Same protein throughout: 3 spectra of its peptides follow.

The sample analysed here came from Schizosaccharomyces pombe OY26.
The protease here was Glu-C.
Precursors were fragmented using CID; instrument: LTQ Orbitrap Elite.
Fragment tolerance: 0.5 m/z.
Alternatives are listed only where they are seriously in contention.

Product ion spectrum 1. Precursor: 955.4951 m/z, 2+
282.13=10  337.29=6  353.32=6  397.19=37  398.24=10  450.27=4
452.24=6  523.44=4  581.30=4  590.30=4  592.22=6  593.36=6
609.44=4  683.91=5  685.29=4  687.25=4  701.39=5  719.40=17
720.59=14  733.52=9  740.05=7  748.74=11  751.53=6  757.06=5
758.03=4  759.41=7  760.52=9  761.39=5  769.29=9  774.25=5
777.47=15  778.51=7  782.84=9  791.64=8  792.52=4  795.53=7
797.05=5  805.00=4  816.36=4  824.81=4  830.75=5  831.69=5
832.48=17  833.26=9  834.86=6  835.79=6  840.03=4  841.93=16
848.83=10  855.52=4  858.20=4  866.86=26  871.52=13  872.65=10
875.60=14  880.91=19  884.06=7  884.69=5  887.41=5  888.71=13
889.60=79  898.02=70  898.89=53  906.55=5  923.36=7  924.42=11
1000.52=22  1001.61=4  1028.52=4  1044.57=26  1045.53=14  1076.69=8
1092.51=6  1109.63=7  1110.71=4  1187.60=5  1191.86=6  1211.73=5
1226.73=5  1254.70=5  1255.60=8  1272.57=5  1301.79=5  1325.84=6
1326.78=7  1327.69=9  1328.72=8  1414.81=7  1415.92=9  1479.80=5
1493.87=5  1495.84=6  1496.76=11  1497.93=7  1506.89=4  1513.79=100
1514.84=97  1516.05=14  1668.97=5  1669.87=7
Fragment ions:
397.19	y4
769.29	y7
1668.97	y15
590.30	b5
719.40	b6
816.36	b7
1044.57	b9
1327.69	b11
1414.81	b12
1513.79	b13
898.02	b16++
282.13	y3-H2O
751.53	y7-H2O
1076.69	y10-H2O
701.39	b6-H2O
1495.84	b13-H2O
1496.76	b13-NH3
398.24	y4 isotope
1045.53	b9 isotope
1328.72	b11 isotope
1497.93	b13-NH3 isotope
1514.84	b13 isotope
Ranked matches:
  IQYGKEPNNPWSVPALP, secure, 99%

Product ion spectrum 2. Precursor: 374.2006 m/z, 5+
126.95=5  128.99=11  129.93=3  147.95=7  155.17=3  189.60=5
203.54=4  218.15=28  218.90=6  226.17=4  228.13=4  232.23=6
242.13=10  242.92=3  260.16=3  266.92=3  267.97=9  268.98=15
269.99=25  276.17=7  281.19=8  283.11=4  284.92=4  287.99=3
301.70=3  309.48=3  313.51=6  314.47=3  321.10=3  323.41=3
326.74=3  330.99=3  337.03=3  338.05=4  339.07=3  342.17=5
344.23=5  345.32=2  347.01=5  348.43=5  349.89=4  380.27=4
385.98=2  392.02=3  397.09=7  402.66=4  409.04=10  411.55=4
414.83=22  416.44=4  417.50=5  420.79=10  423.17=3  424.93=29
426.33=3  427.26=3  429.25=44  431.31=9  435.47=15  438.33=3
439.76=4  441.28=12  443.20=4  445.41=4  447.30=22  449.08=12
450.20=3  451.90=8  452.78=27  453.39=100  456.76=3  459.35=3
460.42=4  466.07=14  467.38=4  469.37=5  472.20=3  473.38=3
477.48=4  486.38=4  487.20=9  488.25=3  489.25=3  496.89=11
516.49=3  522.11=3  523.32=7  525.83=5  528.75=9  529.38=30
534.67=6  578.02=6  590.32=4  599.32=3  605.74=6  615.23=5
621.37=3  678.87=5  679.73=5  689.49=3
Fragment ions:
276.17	y2
489.25	y4
590.32	y5
466.07	y8++
414.83	y11+++
453.39	y12+++
496.89	y13+++
529.38	y14+++
155.17	b2
283.11	b3
380.27	b4
Ranked matches:
  GPKPMDSSHIKVTNVKE, secure, 99%

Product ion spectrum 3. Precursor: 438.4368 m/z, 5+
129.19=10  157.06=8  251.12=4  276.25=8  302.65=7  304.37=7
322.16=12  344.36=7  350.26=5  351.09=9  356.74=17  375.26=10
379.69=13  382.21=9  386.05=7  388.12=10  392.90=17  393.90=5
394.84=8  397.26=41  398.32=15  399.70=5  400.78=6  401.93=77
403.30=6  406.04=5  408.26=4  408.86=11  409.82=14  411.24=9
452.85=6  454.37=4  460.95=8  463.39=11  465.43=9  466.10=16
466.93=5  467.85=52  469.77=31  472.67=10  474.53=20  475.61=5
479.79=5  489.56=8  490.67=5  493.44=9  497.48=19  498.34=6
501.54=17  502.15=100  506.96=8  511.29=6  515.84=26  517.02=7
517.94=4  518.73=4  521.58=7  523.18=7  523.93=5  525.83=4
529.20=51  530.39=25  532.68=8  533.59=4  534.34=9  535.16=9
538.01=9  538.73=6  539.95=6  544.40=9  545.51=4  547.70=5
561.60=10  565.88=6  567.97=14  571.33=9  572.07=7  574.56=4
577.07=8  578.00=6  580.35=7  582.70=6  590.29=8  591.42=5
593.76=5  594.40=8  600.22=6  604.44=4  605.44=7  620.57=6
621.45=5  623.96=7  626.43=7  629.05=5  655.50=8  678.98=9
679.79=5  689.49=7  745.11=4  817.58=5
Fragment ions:
276.25	y2
375.26	y3
590.29	y5
689.49	y6
817.58	y7
678.98	y12++
529.20	y14+++
322.16	b3
604.44	b6
474.53	b9++
561.60	b11++
Ranked matches:
  ALHGPKPMDSSHIKVTNVKE, secure, 99%

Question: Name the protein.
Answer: Branched-chain-amino-acid aminotransferase, mitochondrial (eca39, O14370).

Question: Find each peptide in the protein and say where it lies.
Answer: ALHGPKPMDSSHIKVTNVKE (53-72), GPKPMDSSHIKVTNVKE (56-72), IQYGKEPNNPWSVPALP (411-427).

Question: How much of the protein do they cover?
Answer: Covered: 37 of 427 residues = 9%.